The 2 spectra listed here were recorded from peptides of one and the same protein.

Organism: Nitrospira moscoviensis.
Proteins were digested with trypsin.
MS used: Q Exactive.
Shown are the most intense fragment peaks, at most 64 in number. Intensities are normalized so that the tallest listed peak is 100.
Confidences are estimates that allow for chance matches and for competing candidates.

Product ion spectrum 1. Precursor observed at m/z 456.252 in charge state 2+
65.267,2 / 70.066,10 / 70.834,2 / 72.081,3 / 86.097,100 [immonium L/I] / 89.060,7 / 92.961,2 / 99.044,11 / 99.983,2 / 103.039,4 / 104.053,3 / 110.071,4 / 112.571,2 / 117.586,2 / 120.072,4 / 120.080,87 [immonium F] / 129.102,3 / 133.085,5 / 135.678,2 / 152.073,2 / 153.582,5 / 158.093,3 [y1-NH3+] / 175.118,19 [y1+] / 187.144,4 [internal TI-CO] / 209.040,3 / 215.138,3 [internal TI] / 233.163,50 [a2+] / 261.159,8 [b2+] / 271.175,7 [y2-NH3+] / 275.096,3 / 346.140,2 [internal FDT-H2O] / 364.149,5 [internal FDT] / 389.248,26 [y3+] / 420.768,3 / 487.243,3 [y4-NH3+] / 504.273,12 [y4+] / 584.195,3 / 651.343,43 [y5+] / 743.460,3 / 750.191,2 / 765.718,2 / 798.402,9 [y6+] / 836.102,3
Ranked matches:
1. LFFDTIR (prob. 99%)

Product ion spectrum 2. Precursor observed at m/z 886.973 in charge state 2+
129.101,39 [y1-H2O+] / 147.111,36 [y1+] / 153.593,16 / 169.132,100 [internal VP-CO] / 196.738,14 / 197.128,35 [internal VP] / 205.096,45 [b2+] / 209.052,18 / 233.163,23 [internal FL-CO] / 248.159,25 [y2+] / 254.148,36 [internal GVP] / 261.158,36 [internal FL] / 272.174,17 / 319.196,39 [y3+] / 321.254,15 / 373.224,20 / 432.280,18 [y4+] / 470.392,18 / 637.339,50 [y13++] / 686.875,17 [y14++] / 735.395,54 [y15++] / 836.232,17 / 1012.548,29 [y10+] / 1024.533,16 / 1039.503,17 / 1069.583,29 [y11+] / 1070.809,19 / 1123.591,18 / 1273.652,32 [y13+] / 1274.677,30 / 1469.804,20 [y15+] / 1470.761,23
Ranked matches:
1. FGVPVGFGGPHAAFLATK (prob. 99%)

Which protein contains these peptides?
Glycine dehydrogenase (decarboxylating) (gcvP, A0A0K2G6R6).

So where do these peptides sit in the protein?
FGVPVGFGGPHAAFLATK (275-292), LFFDTIR (388-394).

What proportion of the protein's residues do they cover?
They cover 25 of 962 residues (3%).